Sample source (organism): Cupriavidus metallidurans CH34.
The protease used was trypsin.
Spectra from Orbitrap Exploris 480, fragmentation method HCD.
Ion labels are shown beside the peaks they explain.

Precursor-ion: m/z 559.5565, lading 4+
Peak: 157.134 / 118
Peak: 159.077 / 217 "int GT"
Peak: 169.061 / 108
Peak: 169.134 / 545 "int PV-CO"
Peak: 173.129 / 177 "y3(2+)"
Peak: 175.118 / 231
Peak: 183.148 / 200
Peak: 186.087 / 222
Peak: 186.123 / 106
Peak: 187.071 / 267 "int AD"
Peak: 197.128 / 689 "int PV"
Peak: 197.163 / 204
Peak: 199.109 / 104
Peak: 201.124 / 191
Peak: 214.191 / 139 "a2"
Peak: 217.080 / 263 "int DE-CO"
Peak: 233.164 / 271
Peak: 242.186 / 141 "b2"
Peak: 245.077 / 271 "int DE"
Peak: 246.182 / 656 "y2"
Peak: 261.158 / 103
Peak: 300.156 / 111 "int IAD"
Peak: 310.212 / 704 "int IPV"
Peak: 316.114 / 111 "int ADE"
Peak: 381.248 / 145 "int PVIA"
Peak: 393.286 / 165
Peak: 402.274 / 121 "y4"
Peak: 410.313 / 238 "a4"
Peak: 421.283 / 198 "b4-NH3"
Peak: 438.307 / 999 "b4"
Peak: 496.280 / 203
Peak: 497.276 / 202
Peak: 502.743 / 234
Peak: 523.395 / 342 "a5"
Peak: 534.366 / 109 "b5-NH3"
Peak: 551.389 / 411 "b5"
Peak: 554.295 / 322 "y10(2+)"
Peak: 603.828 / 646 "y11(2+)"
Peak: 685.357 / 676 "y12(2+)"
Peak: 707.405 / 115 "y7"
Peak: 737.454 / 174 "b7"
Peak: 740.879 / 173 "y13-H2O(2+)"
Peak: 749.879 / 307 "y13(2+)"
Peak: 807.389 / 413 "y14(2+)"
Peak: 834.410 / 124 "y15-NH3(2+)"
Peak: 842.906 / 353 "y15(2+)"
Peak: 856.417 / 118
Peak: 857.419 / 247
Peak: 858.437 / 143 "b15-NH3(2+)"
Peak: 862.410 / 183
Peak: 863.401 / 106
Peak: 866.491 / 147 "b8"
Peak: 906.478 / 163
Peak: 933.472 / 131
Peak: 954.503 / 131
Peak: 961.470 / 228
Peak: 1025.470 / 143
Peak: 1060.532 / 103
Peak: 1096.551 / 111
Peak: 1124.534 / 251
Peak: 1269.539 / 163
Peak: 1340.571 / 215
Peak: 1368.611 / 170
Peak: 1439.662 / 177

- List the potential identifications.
  - KIPVIADEYVDREFGTGVVK (confidence 99%)

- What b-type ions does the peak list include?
  b2, b4, b5, b7 and b8.

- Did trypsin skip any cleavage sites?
  2 left uncut: after K1 and R12.